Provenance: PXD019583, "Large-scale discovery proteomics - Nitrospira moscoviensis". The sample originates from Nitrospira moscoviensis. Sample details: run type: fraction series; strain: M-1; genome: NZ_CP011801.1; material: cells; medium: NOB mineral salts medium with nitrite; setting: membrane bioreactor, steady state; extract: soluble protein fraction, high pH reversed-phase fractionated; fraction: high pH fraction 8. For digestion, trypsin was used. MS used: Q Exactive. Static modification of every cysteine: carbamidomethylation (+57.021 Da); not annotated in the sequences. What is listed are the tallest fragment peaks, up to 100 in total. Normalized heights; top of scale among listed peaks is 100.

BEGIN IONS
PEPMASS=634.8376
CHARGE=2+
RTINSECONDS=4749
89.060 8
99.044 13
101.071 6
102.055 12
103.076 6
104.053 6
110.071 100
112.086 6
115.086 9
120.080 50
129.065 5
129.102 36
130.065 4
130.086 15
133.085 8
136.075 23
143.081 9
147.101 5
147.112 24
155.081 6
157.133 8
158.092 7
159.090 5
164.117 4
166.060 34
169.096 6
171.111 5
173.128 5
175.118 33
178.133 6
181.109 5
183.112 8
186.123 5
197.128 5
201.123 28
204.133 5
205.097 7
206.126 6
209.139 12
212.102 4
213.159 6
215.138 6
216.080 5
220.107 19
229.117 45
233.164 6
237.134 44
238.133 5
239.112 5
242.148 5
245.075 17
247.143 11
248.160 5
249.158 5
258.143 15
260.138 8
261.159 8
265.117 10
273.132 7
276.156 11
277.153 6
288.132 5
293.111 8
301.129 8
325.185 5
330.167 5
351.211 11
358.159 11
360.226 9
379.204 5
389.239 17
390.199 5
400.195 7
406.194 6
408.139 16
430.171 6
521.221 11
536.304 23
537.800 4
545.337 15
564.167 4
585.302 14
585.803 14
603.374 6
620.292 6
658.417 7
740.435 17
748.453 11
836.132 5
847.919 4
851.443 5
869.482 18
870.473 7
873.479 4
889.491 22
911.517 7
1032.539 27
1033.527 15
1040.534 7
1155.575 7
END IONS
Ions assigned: imm E (102.055) | imm F (120.080) | y1-H2O (129.102) | y1-NH3 (130.086) | imm Y (136.075) | y1 (147.112) | a2 (201.123) | b2 (229.117) | y2-H2O (258.143) | y2 (276.156) | a3 (330.167) | b3 (358.159) | int. IVF (360.226) | y3 (389.239) | int. FLE (390.199) | int. EYI (406.194) | int. DEY (408.139) | b4 (521.221) | y4 (536.304) | y6 (748.453) | y7 (911.517) | y9 (1155.575)
Assignment: IDEYIVFLEK
Posterior probability: 99%
Modifications: none
Monoisotopic mass: 1267.6700 Da
Intensity explained: 33%
Backbone bonds with an ion: 8 of 9
From protein: NADH-quinone oxidoreductase subunit D (nuoD, A0A0K2G6W7)
Position in protein: 206-215
Species: Nitrospira moscoviensis
Precursor neutral mass: 1267.661 Da
Order taken from the database: I5-V6